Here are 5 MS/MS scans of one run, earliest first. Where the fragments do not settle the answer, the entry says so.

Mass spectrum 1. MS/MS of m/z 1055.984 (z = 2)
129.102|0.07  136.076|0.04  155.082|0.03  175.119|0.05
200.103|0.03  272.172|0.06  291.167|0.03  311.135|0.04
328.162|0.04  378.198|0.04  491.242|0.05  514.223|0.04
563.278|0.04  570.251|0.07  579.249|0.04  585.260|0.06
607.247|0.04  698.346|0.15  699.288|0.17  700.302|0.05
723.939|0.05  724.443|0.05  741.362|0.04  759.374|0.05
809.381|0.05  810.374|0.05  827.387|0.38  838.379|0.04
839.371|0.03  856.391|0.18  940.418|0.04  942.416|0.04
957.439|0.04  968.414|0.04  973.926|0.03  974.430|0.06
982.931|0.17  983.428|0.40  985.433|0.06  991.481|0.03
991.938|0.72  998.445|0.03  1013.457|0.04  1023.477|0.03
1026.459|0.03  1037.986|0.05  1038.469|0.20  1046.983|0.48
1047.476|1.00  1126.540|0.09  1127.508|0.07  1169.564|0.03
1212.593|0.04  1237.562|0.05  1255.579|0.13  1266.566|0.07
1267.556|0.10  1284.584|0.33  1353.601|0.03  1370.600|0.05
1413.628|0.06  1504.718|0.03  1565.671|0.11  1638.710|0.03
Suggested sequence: unassigned
Measured neutral mass: 2109.953 Da

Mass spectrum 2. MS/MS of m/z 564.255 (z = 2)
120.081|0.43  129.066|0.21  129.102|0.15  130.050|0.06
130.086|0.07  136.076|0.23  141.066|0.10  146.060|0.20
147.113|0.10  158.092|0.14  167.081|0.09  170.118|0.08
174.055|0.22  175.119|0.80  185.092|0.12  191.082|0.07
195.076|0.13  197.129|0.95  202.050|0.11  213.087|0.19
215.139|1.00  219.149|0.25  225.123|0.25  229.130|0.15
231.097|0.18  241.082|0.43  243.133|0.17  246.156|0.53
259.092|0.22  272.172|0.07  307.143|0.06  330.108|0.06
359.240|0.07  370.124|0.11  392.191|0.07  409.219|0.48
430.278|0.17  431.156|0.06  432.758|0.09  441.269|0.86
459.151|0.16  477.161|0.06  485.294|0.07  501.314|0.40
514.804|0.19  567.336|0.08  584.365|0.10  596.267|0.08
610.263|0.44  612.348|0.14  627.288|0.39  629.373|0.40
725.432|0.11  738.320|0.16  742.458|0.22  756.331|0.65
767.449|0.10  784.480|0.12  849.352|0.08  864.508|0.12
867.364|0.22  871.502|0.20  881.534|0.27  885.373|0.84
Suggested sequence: ELEEW[Dioxidation]YAR, 0.90
Mods: dioxidation on W5
Measured neutral mass: 1126.495 Da
What each peak is:
| m/z | ion |
|---|---|
| 136.076 | imm(Y) |
| 158.092 | y1-NH3 |
| 175.119 | y1 |
| 215.139 | a2 |
| 225.123 | b2-H2O |
| 229.130 | y2-NH3 |
| 231.097 | internal EE-CO |
| 241.082 | internal EE-H2O |
| 243.133 | b2 |
| 246.156 | y2 |
| 259.092 | internal EE |
| 392.191 | y3-NH3 |
| 409.219 | y3 |
| 459.151 | internal EEW[Dioxidation]-H2O |
| 477.161 | internal EEW[Dioxidation] |
| 610.263 | y4-NH3 |
| 627.288 | y4 |
| 738.320 | y5-H2O |
| 756.331 | y5 |
| 867.364 | y6-H2O |
| 885.373 | y6 |

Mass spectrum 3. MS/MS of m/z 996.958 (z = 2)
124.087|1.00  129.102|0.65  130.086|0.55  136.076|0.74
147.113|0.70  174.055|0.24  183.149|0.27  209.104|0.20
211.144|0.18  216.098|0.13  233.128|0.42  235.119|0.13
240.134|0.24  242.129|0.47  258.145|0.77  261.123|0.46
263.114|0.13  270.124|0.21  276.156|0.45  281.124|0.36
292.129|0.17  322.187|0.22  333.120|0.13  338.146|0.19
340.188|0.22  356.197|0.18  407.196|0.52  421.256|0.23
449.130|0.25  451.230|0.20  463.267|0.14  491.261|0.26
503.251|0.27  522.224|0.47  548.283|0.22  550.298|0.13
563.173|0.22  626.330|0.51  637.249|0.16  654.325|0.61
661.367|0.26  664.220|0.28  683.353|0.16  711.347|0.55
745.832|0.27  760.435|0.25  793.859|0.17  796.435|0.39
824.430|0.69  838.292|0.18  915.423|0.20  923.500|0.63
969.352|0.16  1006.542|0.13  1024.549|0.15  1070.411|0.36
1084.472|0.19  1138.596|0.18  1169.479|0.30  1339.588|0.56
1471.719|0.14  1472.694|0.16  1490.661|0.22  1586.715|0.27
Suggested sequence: YPIEHGIITNW[Dioxidation]DDMEK, 0.90
Mods: dioxidation on W11
Measured neutral mass: 1991.901 Da
What each peak is:
| m/z | ion |
|---|---|
| 129.102 | y1-H2O |
| 130.086 | y1-NH3 |
| 136.076 | imm(Y) |
| 147.113 | y1 |
| 183.149 | internal PI-CO |
| 211.144 | internal PI |
| 216.098 | internal TN |
| 233.128 | a2 |
| 258.145 | y2-H2O |
| 261.123 | b2 |
| 276.156 | y2 |
| 333.120 | internal NW[Dioxidation] |
| 340.188 | internal PIE |
| 356.197 | b3-H2O |
| 407.196 | y3 |
| 421.256 | internal HGII |
| 449.130 | internal W[Dioxidation]DD |
| 503.251 | b4 |
| 522.224 | y4 |
| 563.173 | internal NW[Dioxidation]DD |
| 637.249 | y5 |
| 745.832 | y12++ |
| 793.859 | b13++ |
| 838.292 | y6-NH3 |
| 915.423 | y15++ |
| 923.500 | b8 |
| 1006.542 | b9-H2O |
| 1024.549 | b9 |
| 1070.411 | y8 |
| 1138.596 | b10 |
| 1490.661 | y12 |
| 1586.715 | b13 |

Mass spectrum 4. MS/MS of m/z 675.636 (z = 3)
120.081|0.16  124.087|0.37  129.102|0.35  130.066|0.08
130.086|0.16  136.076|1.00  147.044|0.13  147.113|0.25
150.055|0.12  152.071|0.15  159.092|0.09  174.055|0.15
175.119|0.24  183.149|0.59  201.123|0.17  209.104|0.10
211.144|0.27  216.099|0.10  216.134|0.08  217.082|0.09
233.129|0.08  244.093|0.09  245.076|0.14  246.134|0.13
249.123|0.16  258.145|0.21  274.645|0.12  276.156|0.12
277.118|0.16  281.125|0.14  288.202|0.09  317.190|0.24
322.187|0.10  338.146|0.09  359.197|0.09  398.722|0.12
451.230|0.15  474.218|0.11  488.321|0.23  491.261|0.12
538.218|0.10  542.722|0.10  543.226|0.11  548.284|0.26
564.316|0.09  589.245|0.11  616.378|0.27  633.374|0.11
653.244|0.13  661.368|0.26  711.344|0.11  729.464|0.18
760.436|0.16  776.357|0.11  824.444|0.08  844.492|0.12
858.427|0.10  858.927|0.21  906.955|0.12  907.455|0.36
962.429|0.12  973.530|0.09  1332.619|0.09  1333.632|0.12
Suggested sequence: KSEEAHAEDSVMDHHFR, 0.85
Mods: none
Measured neutral mass: 2023.886 Da
What each peak is:
| m/z | ion |
|---|---|
| 120.081 | imm(F) |
| 175.119 | y1 |
| 216.134 | b2 |
| 322.187 | y2 |
| 474.218 | b4 |

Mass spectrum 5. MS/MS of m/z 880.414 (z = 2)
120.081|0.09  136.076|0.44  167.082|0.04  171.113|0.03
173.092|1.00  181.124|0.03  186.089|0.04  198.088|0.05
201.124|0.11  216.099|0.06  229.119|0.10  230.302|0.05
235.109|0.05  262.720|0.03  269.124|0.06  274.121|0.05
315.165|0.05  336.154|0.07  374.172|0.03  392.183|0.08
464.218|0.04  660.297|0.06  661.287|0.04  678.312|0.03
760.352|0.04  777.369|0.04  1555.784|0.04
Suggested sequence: DLYANTVLSGGTTMYPG, 0.90
Mods: none
Measured neutral mass: 1758.813 Da
What each peak is:
| m/z | ion |
|---|---|
| 136.076 | imm(Y) |
| 173.092 | y2 |
| 186.089 | internal AN |
| 198.088 | internal NT-H2O |
| 201.124 | a2 |
| 216.099 | internal NT |
| 229.119 | b2 |
| 235.109 | internal YA |
| 315.165 | internal NTV |
| 336.154 | y3 |
| 374.172 | b3-H2O |
| 392.183 | b3 |
| 660.297 | b6-H2O |
| 661.287 | b6-NH3 |
| 678.312 | b6 |
| 760.352 | b7-NH3 |
| 777.369 | b7 |

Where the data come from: Material from Homo sapiens was analysed. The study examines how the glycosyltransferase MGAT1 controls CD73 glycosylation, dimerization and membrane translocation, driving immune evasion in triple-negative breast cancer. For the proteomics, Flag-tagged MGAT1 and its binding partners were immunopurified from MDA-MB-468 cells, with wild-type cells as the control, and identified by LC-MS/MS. The sample: strain: MDA-MB-468; material: cell lysate; extract: anti-Flag immunopurification, on-bead digest. Enzymatic digestion was performed using trypsin. Data were collected with HCD fragmentation on Q Exactive Plus.